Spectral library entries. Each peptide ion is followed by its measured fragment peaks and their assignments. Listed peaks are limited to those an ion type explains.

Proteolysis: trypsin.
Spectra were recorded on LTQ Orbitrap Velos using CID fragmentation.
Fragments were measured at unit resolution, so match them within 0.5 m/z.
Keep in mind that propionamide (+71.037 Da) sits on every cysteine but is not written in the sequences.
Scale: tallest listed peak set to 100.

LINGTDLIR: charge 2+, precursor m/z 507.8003
(175.15,2%) y(1)
(227.09,18%) b(2)
(288.26,2%) y(2)
(341.31,6%) b(3)
(385.80,10%) y(7)-H2O²⁺
(401.31,2%) y(3)
(498.72,54%) p-H2O²⁺
(516.43,4%) y(4)
(614.51,2%) b(6)
(617.52,3%) y(5)
(674.48,13%) y(6)
(675.40,3%) y(6) 13C
(770.53,7%) y(7)-H2O
(788.50,100%) y(7)
(789.50,31%) y(7) 13C
(840.62,2%) b(8)
Estimated confidence: near certain

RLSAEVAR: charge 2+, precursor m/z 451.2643
(157.15,8%) y(1)-H2O
(175.10,41%) y(1)
(229.14,13%) y(2)-NH3
(345.26,81%) y(3)
(428.23,11%) b(4)
(442.13,57%) p-H2O²⁺
(540.36,10%) b(5)-NH3
(541.41,3%) b(5)-NH3 13C
(545.35,10%) y(5)
(557.35,100%) b(5)
(558.39,24%) b(5) 13C
(632.38,39%) y(6)
(633.47,13%) y(6) 13C
(639.51,8%) b(6)-NH3
(656.43,53%) b(6)
(657.43,21%) b(6) 13C
(699.56,20%) a(7)
(710.53,11%) b(7)-NH3
(711.57,3%) b(7)-NH3 13C
(727.46,93%) b(7)
(745.48,58%) y(7)
(746.49,19%) y(7) 13C
Estimated confidence: near certain

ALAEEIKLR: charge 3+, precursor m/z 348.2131
(185.04,7%) b(2)
(265.20,2%) y(4)²⁺
(288.09,2%) y(2)
(394.29,2%) y(6)²⁺
(429.87,100%) y(7)²⁺
(486.42,6%) y(8)²⁺
Estimated confidence: near certain

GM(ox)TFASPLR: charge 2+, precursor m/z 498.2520
(435.17,4%) b(4)-H2O
(453.26,3%) b(4)
(472.35,6%) y(4)
(489.28,100%) p-H2O²⁺
(524.29,3%) b(5)
(543.40,8%) y(5)
(690.48,5%) y(6)
(791.51,8%) y(7)
Estimated confidence: near certain

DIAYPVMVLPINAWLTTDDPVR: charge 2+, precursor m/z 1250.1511
(790.49,6%) b(7)
(803.54,9%) y(7)
(871.50,3%) b(8)-H2O
(889.58,11%) b(8)
(890.63,3%) b(8) 13C
(916.58,6%) y(8)
(1002.65,15%) b(9)
(1003.66,6%) b(9) 13C
(1019.28,55%) y(18)²⁺
(1100.97,19%) y(19)²⁺
(1102.74,8%) y(9)
(1287.75,6%) y(11)
(1288.80,6%) y(11) 13C
(1479.90,3%) y(13)-H2O
(1497.87,100%) y(13)
(1498.83,70%) y(13) 13C
(1584.00,8%) b(14)
(1610.95,33%) y(14)
(1611.93,31%) y(14) 13C
(1697.09,4%) b(15)
(1710.00,8%) y(15)
(1711.02,9%) y(15) 13C
(1841.15,6%) y(16)
(1841.97,3%) y(16) 13C
Estimated confidence: near certain